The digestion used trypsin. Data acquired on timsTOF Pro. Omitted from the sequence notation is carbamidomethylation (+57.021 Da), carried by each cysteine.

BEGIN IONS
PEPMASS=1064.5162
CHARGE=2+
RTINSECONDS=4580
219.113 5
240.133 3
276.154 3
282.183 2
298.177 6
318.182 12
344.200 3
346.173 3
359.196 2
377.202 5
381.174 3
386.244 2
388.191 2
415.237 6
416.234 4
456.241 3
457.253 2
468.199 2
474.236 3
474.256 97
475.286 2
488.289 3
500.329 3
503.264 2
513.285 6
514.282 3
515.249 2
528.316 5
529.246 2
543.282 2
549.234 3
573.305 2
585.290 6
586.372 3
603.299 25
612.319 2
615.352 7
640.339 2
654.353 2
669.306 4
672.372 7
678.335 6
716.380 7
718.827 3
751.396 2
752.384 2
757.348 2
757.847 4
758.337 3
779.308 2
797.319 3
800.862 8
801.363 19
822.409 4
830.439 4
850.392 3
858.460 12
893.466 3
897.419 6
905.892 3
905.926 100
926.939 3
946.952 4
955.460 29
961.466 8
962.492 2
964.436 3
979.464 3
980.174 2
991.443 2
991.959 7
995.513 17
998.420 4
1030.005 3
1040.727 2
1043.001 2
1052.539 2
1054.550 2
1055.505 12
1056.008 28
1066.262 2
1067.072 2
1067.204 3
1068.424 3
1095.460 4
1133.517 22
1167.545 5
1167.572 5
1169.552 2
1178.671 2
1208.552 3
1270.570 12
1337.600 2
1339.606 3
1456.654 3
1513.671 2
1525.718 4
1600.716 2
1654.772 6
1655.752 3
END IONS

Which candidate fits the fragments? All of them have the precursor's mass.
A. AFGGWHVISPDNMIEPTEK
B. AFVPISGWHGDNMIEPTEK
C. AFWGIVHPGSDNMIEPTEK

AFVPISGWHGDNMIEPTEK (B).

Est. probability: 0.99
Explained peaks:
905.93 → y16 2+
474.26 → y4
955.46 → y17 2+
1056.01 → parent-NH3 2+
603.30 → y5
1133.52 → y10
995.51 → b9
1055.51 → parent-H2O 2+
318.18 → b3
858.46 → b8
1270.57 → y11
961.47 → y8
800.86 → y14 2+
672.37 → b7
615.35 → b6
716.38 → y6
298.18 → int(PIS)
897.42 → y16-NH3 2+
678.34 → int(PISGWH)
415.24 → b4
1654.77 → b15
585.29 → y5-H2O
528.32 → b5
219.11 → b2
377.20 → y3
1167.55 → b11
946.95 → y17-NH3 2+
1525.72 → b14
1456.65 → y12
456.24 → y4-H2O
926.94 → b17 2+
344.20 → int(FVP)
276.15 → y2
991.44 → b18 2+
468.20 → int(SGWH)
359.20 → y3-H2O
757.35 → y13 2+
1052.54 → b10
654.35 → b7-H2O
1513.67 → y13
1600.72 → y14